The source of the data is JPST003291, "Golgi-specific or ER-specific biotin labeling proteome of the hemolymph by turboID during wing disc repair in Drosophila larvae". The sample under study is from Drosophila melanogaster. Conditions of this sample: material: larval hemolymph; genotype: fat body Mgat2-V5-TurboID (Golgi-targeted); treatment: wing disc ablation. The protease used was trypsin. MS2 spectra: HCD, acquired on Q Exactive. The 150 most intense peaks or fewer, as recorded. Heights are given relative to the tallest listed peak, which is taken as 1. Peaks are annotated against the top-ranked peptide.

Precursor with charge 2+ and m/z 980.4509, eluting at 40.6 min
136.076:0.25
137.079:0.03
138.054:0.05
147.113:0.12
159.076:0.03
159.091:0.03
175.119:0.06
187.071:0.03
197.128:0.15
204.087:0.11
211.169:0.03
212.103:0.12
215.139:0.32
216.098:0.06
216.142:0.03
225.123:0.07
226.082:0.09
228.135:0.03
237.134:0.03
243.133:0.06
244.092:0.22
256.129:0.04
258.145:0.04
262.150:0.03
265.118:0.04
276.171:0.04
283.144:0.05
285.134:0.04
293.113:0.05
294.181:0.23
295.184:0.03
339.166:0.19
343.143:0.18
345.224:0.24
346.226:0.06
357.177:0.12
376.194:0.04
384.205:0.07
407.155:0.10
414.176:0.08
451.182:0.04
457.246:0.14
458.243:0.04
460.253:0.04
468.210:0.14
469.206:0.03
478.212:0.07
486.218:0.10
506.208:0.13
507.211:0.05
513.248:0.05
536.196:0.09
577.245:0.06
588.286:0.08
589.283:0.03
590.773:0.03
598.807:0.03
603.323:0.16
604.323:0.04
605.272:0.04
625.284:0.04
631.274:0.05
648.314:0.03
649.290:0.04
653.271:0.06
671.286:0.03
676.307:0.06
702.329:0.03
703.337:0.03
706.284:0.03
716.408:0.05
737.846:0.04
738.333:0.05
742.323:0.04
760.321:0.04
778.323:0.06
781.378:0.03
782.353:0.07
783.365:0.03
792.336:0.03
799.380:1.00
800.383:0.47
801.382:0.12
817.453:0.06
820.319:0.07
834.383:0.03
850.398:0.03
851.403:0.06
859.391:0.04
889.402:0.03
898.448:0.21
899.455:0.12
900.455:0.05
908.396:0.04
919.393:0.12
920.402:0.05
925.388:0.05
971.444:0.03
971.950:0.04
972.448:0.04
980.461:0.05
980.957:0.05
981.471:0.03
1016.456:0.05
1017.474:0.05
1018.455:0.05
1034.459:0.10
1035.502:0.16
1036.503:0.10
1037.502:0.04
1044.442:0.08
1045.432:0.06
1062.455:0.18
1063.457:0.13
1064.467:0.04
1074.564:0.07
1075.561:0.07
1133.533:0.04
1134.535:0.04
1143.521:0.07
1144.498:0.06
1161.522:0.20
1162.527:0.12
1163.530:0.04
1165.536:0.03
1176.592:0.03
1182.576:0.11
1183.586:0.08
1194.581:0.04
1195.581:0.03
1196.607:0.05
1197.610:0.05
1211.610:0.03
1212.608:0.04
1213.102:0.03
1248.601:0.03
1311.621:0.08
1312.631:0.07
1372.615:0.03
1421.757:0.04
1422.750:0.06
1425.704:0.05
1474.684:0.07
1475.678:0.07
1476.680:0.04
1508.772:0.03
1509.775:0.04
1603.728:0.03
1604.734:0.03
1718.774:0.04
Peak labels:
ion	m/z
y6	799.380
y6 iso1	800.383
a2	215.139
imm. Y	136.076
y2	294.181
NE internal	244.092
y7	898.448
b9	1161.522
b3-18	339.166
PNM internal	343.143
b8	1062.455
y8	1035.502
VP internal	197.128
y3	457.246
b4-18	468.210
PNMY internal	506.208
b8 iso1	1063.457
PN internal	212.103
y7 iso1	899.455
b3	357.177
y1	147.113
y6 iso2	801.382
b9 iso1	1162.527
y9	1182.576
NEY internal	407.155
a8	1034.459
b4	486.218
y8 iso1	1036.503
NEYE internal	536.196
NE-18 internal	226.082
y9 iso1	1183.586
y10	1311.621
b8-18	1044.442
EFH internal	414.176
y4	588.286
b9-18	1143.521
y11 iso1	1475.678
b2-18	225.123
y11	1474.684
FHV internal	384.205
y10 iso1	1312.631
y6-17	782.353
NE-28 internal	216.098
b9-17	1144.498
b8-17	1045.432
b6	778.323
YEFH internal	577.245
PNMYF internal	653.271
b2	243.133
EFHV internal	513.248
b7	925.388
EY internal	293.113
b5-18	631.274
PNMY internal iso1	507.211
y7 iso2	900.455
FH internal	285.134
precursor-18^2+ iso2	972.448
y2-18	276.171
b6-18	760.321
precursor-18^2+ iso1	971.950
y13^2+	859.391
y8 iso2	1037.502
b5	649.290
b9 iso2	1163.530
b8 iso2	1064.467
EY-28 internal	265.118
a9	1133.533
y11^2+	737.846
a9 iso1	1134.535
y11 iso2	1476.680
y2 iso1	295.184
y12 iso1	1604.734
precursor-18^2+	971.444
y12	1603.728
HV internal	237.134
a2 iso1	216.142
IN internal	228.135
y5	702.329
b11	1372.615
imm. Y iso1	137.079
Suggested sequence: EINEYEFHVPNMYFK
Est. probability: 99%
PTMs: none
Chemical formula: C92H126N20O26S
Calculated mass: 1958.8873 Da
Precursor mass error: -0.0 ppm
Matched intensity: 71%
Backbone bonds with an ion: 13 of 14
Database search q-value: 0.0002
Protein: Larval serum protein 1 alpha chain (Lsp1alpha, P11995)
Residues: 762-776
Protein's organism: Drosophila melanogaster
Precursor neutral mass: 1958.887 Da